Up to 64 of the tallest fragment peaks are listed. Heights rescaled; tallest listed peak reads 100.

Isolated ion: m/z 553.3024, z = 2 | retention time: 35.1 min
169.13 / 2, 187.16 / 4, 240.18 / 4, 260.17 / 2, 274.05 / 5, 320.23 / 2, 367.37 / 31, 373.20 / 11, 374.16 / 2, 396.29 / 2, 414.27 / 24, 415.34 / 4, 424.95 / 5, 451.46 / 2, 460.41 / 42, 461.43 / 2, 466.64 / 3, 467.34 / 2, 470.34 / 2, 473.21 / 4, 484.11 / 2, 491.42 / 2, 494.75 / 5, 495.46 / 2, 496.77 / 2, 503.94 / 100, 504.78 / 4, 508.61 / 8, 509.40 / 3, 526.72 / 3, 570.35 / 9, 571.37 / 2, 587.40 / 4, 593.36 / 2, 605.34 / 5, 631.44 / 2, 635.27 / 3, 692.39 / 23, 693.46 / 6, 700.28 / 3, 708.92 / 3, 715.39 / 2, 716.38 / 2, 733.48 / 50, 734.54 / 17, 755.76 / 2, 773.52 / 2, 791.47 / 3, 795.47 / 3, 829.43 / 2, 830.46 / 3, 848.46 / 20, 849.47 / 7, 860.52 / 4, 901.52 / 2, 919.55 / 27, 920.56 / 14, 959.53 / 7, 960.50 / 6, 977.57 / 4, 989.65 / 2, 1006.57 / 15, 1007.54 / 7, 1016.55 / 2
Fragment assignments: 169.13 = b2-H2O; 187.16 = b2; 240.18 = b3-H2O; 260.17 = y2; 367.37 = y6++; 373.20 = b4; 374.16 = b4 isotope; 396.29 = y4-H2O; 414.27 = y4; 415.34 = y4 isotope; 424.95 = y7++; 460.41 = y8++; 503.94 = y9++; 570.35 = y5; 571.37 = y5 isotope; 692.39 = b6; 693.46 = b6 isotope; 733.48 = y6; 734.54 = y6 isotope; 829.43 = b8-NH3; 830.46 = y7-H2O; 848.46 = y7; 849.47 = y7 isotope; 901.52 = y8-H2O; 919.55 = y8; 920.56 = y8 isotope; 959.53 = b9; 1006.57 = y9; 1007.54 = y9 isotope
Match: VSADYRPGLK
Match confidence: 0.99
PTMs: none
Intensity explained: 81%
Source protein: Small ribosomal subunit protein uS9 (rpsI, Q5ZZN6)
Position in protein: 92-101
Species: Mesomycoplasma hyopneumoniae

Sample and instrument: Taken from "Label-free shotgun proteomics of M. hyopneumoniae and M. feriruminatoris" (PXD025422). Organisms in this study: Mesomycoplasma hyopneumoniae 232 and Mycoplasma feriruminatoris. Recorded for this sample: strain: 232; material: cells; medium: Hayflick medium without glucose with 0.5% sodium pyruvate; time: 48 h growth. Enzyme used for proteolysis: trypsin. MS/MS on LTQ Orbitrap Velos, fragmentation by CID. MS2 resolution: low (0.5 m/z tolerance).